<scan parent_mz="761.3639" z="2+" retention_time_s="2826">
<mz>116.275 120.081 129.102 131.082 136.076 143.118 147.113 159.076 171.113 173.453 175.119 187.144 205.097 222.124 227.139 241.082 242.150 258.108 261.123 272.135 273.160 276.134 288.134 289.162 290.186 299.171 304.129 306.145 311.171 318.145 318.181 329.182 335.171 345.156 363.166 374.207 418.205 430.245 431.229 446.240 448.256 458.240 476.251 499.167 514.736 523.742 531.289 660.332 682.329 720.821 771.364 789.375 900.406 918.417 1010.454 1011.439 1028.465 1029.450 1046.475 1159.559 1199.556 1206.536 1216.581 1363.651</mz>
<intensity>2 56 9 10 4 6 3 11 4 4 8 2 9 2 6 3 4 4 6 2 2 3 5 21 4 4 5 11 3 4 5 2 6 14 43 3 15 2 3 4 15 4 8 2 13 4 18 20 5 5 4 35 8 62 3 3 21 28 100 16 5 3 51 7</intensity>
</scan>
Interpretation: SAFGIQEEELENR
Chance of being right: 0.99
PTMs: none
Elemental formula: C64H100N18O25
Theoretical neutral mass: 1520.7107 Da
Bond coverage: 11 of 12
Order not shown by the fragments: S1-A2
Interpreted peaks: Imm-F (120.081), a2 (131.082), int GI-CO (143.118), b2 (159.076), int GI (171.113), y1 (175.119), int FG (205.097), int IQ (242.150), int QE (258.108), y2-NH3 (272.135), int AFG (276.134), b3-H2O (288.134), y2 (289.162), int GIQ (299.171), b3 (306.145), int FGI (318.181), a4 (335.171), b4-H2O (345.156), b4 (363.166), y3 (418.205), int FGIQ (446.240), a5 (448.256), b5-H2O (458.240), b5 (476.251), y8-H2O++ (514.736), y8++ (523.742), y4 (531.289), y5 (660.332), y11++ (682.329), y6-H2O (771.364), y6 (789.375), y7-H2O (900.406), y7 (918.417), y8-H2O (1028.465), y8-NH3 (1029.450), y8 (1046.475), y9 (1159.559), y10-NH3 (1199.556), y10 (1216.581), y11 (1363.651)

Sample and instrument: Species in the dataset: Sulfurospirillum multivorans and Sulfurospirillum cavolei NBRC 109482. Sample conditions: material: cells; extract: crude extract, short SDS gel cleanup. Enzymatic digestion was performed using trypsin. Spectra were recorded on Orbitrap Fusion using HCD fragmentation.